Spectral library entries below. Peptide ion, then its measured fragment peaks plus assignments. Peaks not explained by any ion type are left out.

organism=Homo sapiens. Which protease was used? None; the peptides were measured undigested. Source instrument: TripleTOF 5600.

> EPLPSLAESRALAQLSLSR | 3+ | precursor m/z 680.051
209.092: 0.07 b2-H2O
227.101: 0.06 b2
462.267: 0.07 y4
506.266: 0.06 b5-H2O
575.342: 0.07 y5
703.418: 0.09 y6
774.457: 0.07 y7
887.548: 0.06 y8
958.560: 0.07 y9
1201.696: 0.20 y11
1330.745: 0.08 y12
1401.792: 0.37 y13
1514.857: 0.16 y14
1601.890: 0.18 y15
1698.945: 1.00 y16
1812.016: 0.08 y17
Certainty: near certain, 99%

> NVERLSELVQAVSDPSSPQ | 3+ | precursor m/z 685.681
147.076: 0.12 y1
244.129: 1.00 y2
331.158: 0.06 y3
515.243: 0.11 y5
612.347: 0.05 b5
630.275: 0.05 y6
717.314: 0.06 y7
828.422: 0.20 b7
941.501: 0.40 b8
1012.574: 0.11 a9
1040.572: 0.48 b9
1168.638: 0.12 b10
1239.674: 0.24 b11
1338.738: 0.10 b12
Certainty: near certain, 99%

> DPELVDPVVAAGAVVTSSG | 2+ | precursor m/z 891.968
213.090: 0.50 b2
324.125: 0.30 b3-H2O
342.126: 1.00 b3
455.212: 0.84 b4
554.285: 0.65 b5
669.309: 0.43 b6
865.434: 0.82 b8
964.496: 0.32 b9
1035.533: 0.30 b10
1106.573: 0.32 b11
1163.600: 0.70 b12
1234.651: 0.27 b13
Certainty: near certain, 99%

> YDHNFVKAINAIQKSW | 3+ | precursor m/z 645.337
110.071: 0.80 immonium H
136.076: 0.65 immonium Y
205.095: 0.96 y1
292.126: 0.95 y2
416.156: 0.54 b3
420.218: 0.60 y3
530.193: 0.63 b4
531.264: 0.40 y4-NH3
548.285: 0.60 y4
661.363: 0.38 y5
677.264: 0.62 b5
732.392: 0.33 y6
776.338: 0.52 b6
846.454: 0.44 y7
904.437: 0.34 b7
957.463: 0.62 b8-H2O
975.450: 0.67 b8
1655.907: 1.00 y14
Certainty: near certain, 99%